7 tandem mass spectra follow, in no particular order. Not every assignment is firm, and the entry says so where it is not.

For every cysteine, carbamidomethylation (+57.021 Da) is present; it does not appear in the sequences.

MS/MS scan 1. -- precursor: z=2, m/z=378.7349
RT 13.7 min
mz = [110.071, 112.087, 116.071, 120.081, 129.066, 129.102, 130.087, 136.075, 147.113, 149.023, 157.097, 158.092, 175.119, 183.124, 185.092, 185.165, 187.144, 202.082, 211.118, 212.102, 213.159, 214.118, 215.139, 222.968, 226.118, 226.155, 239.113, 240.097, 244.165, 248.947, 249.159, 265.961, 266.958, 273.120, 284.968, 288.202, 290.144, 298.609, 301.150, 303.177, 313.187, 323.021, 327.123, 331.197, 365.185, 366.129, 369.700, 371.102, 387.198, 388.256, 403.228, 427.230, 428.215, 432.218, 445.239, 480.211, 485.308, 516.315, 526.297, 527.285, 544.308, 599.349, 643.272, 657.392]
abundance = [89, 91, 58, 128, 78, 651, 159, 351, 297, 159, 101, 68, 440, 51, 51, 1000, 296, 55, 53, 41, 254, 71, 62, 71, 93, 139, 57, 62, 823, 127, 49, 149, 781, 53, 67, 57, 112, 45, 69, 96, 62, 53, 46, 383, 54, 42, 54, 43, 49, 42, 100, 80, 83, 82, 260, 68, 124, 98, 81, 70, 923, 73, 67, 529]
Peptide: VLVNSPK
How sure: 98%
Monoisotopic mass: 755.4541 Da | Error: +1.5 ppm
Annotated peaks: {"y1-H2O": 129.102, "y1-NH3": 130.087, "y1": 147.113, "internal SP-CO": 157.097, "internal SP": 185.092, "a2": 185.165, "internal NS": 202.082, "b2": 213.159, "y4-H2O²⁺": 214.118, "y2-H2O": 226.155, "y2": 244.165, "internal VNS": 301.150, "y3-H2O": 313.187, "y3": 331.197, "y4-H2O": 427.230, "y4-NH3": 428.215, "y4": 445.239, "y5-H2O": 526.297, "y5-NH3": 527.285, "y5": 544.308, "y6": 657.392}

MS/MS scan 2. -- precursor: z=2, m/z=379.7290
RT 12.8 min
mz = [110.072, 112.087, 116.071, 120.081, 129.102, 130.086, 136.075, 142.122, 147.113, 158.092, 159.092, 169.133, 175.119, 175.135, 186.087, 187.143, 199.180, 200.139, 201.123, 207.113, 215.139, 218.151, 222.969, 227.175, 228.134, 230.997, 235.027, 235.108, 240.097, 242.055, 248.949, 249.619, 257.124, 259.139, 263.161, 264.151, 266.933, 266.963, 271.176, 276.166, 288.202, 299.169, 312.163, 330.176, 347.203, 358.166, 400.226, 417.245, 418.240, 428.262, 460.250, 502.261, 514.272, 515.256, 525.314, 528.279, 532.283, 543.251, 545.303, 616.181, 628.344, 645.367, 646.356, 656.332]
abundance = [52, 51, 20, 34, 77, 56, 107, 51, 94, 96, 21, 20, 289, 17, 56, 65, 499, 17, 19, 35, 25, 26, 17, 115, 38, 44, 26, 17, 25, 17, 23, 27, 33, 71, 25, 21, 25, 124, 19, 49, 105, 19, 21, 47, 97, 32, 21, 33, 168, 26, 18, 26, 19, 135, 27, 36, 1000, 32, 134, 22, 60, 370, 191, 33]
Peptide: ILNAATR
How sure: 98%
Monoisotopic mass: 757.4446 Da | Error: -1.6 ppm
Annotated peaks: {"R-NH3 immonium": 112.087, "y1-NH3": 158.092, "y1": 175.119, "internal NA": 186.087, "a2": 199.180, "internal LN-CO": 200.139, "b2": 227.175, "internal LN": 228.134, "internal NAA": 257.124, "y2-NH3": 259.139, "y2": 276.166, "internal LNA": 299.169, "y3-NH3": 330.176, "y3": 347.203, "y4-H2O": 400.226, "y4": 418.240, "y5-H2O": 514.272, "y5-NH3": 515.256, "y5": 532.283, "y6-NH3": 628.344, "y6": 645.367}

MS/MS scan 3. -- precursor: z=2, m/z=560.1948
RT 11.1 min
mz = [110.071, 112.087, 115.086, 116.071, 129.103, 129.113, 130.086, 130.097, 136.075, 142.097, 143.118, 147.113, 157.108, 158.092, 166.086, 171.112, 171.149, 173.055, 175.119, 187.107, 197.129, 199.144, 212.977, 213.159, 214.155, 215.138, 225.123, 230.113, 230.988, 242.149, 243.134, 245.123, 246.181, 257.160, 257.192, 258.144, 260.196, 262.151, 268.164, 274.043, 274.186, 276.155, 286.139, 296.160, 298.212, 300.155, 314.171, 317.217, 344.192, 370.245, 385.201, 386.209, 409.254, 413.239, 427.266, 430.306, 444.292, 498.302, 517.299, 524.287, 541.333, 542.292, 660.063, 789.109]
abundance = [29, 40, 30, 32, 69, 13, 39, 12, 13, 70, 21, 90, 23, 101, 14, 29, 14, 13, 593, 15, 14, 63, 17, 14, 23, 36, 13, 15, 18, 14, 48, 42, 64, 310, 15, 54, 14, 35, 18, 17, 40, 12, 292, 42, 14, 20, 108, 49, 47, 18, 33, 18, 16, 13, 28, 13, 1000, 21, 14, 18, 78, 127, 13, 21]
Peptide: none found

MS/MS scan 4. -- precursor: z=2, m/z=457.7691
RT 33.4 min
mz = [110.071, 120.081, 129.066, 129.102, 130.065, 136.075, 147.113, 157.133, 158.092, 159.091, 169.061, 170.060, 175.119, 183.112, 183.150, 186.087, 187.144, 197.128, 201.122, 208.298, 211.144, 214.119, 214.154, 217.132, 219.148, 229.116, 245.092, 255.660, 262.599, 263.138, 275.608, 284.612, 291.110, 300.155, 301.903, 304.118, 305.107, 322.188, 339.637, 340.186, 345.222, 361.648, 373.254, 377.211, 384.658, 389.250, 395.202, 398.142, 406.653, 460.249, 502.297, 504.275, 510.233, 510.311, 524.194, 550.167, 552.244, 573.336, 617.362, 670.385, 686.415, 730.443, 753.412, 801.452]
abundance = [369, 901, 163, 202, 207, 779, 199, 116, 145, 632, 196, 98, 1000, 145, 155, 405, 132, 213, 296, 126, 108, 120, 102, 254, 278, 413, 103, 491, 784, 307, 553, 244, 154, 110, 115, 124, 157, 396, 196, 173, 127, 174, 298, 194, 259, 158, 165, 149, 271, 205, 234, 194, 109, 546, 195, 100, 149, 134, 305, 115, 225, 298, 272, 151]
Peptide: VEILDAVR
How sure: 85%
Runners-up: other [15%]
Monoisotopic mass: 913.5233 Da | Error: +0.4 ppm
Annotated peaks: {"y1-NH3": 158.092, "y1": 175.119, "a2": 201.122, "b2": 229.116, "y3": 345.222, "y4": 460.249, "y5": 573.336, "y6": 686.415}

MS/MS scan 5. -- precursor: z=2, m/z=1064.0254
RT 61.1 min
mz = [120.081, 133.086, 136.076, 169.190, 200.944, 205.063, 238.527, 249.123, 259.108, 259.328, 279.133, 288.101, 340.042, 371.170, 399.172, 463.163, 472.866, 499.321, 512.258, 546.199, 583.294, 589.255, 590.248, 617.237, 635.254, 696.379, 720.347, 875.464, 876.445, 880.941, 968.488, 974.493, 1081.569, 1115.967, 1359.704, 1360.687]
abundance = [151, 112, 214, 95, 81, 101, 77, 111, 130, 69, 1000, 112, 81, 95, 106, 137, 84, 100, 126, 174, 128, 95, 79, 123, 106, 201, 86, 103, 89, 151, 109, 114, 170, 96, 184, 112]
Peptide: none found

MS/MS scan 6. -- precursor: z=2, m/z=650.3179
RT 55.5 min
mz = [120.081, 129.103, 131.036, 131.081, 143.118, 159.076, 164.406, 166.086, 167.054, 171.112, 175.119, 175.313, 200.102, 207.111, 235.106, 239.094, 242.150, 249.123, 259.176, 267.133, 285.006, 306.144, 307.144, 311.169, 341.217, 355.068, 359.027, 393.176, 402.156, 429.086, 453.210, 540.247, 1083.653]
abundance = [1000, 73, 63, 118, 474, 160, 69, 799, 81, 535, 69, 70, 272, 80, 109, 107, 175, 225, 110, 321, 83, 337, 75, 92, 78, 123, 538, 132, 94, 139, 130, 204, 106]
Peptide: no peptide assigned

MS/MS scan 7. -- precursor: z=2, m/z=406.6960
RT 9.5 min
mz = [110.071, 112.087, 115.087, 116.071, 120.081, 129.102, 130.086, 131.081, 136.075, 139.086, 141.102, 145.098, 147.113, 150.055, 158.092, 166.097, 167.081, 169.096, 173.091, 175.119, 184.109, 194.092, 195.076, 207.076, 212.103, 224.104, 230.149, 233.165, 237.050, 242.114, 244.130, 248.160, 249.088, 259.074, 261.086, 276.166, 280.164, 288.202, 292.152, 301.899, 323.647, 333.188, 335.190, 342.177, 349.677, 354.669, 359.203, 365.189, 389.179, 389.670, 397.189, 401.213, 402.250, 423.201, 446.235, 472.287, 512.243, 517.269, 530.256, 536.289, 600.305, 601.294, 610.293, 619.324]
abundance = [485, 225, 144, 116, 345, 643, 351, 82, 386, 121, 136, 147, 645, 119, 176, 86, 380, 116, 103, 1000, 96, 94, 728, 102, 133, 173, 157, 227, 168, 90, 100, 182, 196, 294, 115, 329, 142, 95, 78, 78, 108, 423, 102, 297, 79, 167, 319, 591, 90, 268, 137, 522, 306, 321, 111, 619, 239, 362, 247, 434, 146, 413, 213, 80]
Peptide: NPAEPER
How sure: 85%
Runners-up: other [15%]
Monoisotopic mass: 811.3824 Da | Error: -6.1 ppm
Annotated peaks: {"R-NH3 immonium": 112.087, "y1-NH3": 158.092, "y1": 175.119, "a2": 184.109, "b2-H2O": 194.092, "b2-NH3": 195.076, "b2": 212.103, "y6²⁺": 349.677, "y3": 401.213, "y4-H2O": 512.243, "y4": 530.256, "y5": 601.294}

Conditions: Enzyme used for proteolysis: trypsin. Instrument used: Q Exactive. Fragmentation used: HCD.